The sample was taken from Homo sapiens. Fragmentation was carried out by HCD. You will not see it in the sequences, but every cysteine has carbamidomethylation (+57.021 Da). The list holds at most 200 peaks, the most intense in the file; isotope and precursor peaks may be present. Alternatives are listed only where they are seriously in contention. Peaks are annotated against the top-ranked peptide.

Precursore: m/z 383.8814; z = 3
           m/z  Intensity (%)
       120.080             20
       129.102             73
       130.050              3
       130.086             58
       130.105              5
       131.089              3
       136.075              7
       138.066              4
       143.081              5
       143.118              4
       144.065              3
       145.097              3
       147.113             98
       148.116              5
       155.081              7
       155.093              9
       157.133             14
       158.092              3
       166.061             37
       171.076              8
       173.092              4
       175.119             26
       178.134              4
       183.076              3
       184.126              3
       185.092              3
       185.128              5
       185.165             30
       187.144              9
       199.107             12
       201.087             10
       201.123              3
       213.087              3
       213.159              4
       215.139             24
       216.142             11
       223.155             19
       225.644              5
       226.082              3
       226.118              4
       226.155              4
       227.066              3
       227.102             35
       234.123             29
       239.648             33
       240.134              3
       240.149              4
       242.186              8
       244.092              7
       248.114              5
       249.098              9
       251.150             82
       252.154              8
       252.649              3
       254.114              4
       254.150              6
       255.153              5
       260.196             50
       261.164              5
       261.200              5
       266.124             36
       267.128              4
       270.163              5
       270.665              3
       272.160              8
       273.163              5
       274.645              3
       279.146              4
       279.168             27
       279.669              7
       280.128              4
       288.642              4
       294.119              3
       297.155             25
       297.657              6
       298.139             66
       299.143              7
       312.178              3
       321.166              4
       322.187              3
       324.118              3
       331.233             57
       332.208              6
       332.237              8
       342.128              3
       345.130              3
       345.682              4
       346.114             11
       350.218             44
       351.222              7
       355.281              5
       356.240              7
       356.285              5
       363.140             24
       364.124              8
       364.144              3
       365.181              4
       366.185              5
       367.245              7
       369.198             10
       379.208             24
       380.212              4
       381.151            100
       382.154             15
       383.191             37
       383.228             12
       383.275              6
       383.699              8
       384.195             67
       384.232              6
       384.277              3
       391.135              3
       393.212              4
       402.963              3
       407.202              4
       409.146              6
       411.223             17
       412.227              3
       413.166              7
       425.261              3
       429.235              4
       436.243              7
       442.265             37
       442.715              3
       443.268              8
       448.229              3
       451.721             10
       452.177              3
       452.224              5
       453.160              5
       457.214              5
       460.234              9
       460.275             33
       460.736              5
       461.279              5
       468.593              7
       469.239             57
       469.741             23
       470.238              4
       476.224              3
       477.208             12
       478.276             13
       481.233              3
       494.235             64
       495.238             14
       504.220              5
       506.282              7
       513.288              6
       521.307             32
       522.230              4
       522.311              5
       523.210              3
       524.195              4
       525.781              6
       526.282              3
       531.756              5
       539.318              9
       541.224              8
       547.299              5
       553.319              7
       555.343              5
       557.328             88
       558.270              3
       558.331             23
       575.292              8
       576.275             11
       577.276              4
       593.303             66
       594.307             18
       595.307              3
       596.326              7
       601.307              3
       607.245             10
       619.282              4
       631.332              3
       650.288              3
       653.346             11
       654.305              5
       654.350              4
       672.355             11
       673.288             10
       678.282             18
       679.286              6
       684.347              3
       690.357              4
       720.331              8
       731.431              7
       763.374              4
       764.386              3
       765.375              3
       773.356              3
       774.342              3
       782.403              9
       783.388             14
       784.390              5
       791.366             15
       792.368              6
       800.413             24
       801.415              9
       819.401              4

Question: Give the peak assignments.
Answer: 147.11 (y1), 260.20 (y2), 331.23 (y3), 460.28 (y4), 557.33 (y5), 279.17 (y5^2), 672.36 (y6), 800.41 (y7), 469.24 (y8^2), 525.78 (y9^2), 213.16 (b2), 350.22 (b3), 478.28 (b4), 593.30 (b5), 297.16 (b5^2), 690.36 (b6), 345.68 (b6^2), 819.40 (b7), 129.10 (y1-H2O), 130.09 (y1-NH3), 242.19 (y2-H2O), 442.27 (y4-H2O), 539.32 (y5-H2O), 270.16 (y5-H2O^2), 782.40 (y7-H2O), 783.39 (y7-NH3), 460.23 (y8-H2O^2), 332.21 (b3-H2O), 575.29 (b5-H2O), 576.28 (b5-NH3), 288.64 (b5-NH3^2), 185.17 (a2), 157.13 (int. AL-CO), 173.09 (int. EA-CO), 183.08 (int. EA-H2O), 185.09 (int. DP-CO), 185.13 (int. AL), 199.11 (int. PE-CO), 201.09 (int. EA), 213.09 (int. DP), 223.16 (int. IH-CO), 227.10 (int. PE), 244.09 (int. QD), 251.15 (int. IH), 266.12 (int. HQ), 280.13 (int. PEA-H2O), 298.14 (int. PEA), 324.12 (int. DPE-H2O), 342.13 (int. DPE), 379.21 (int. IHQ), 381.15 (int. HQD), 411.22 (int. PEAL), 413.17 (int. DPEA), 494.24 (int. IHQD), 130.11 (y1-H2O+i), 131.09 (y1-NH3+i), 148.12 (y1+i), 252.15 (int. IH+i), 261.20 (y2+i), 267.13 (int. HQ+i), 270.67 (y5-H2O^2+i), 279.67 (y5^2+i), 297.66 (b5^2+i), 299.14 (int. PEA+i), 332.24 (y3+i), 351.22 (b3+i), 380.21 (int. IHQ+i), 382.15 (int. HQD+i), 412.23 (int. PEAL+i), 443.27 (y4-H2O+i), 460.74 (y8-H2O^2+i), 461.28 (y4+i), 469.74 (y8^2+i), 470.24 (y8^2+2i), 495.24 (int. IHQD+i), 526.28 (y9^2+i), 558.33 (y5+i), 577.28 (b5-NH3+i), 594.31 (b5+i), 595.31 (b5+2i), 784.39 (y7-NH3+i), 801.42 (y7+i)

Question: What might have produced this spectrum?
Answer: VIHQDPEALK (99%)

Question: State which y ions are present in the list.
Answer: y1, y2, y3, y4, y5, y6, y7, y8 and y9.

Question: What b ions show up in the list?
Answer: b2, b3, b4, b5, b6 and b7.

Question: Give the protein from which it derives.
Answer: Isoleucine--tRNA ligase, cytoplasmic (IARS1, P41252), residues 852 to 861.